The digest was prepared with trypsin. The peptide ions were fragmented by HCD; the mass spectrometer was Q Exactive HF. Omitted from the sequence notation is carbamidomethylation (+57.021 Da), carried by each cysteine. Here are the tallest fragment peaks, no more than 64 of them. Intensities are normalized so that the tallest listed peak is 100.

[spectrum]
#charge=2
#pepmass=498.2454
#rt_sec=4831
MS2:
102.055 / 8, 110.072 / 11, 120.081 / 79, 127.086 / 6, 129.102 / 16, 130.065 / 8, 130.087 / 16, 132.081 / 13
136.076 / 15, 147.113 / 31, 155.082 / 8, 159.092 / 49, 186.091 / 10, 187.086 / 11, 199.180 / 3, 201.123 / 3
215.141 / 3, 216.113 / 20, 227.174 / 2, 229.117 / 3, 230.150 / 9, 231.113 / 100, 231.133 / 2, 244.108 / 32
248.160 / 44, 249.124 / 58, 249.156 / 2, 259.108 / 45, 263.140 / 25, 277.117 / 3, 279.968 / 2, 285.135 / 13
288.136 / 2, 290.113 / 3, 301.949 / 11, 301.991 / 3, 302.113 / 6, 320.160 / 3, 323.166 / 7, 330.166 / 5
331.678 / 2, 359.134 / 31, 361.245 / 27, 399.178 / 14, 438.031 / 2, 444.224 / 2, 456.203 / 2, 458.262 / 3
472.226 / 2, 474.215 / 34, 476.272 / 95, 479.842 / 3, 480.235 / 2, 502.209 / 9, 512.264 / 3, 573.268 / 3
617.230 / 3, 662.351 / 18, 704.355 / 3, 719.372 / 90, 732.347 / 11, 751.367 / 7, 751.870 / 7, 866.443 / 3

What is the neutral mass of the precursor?
(m/z − 1.00728) × 2 = 994.476 Da.

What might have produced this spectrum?
EFGWDLTK
Confidence: confident, 99%
Alternatives: none

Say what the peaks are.
a1 = 102.06; F immonium = 120.08; y1-H2O = 129.10; y1-NH3 = 130.09; y1 = 147.11; W immonium = 159.09; internal DL-CO = 201.12; internal LT = 215.14; internal GW-CO = 216.11; internal DL = 229.12; y2-H2O = 230.15; y2-NH3 = 231.13; internal GW = 244.11; y2 = 248.16; a2 = 249.12; b2-H2O = 259.11; b2 = 277.12; internal WD = 302.11; y5-NH3++ = 323.17; internal DLT = 330.17; y5++ = 331.68; internal GWD = 359.13; y3 = 361.25; y4-H2O = 458.26; y4 = 476.27; b4-H2O = 502.21; b5-H2O = 617.23; y5 = 662.35; y6 = 719.37; y7 = 866.44

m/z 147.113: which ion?
The peak at m/z 147.113 is y1: the last residue (K), charge 1+.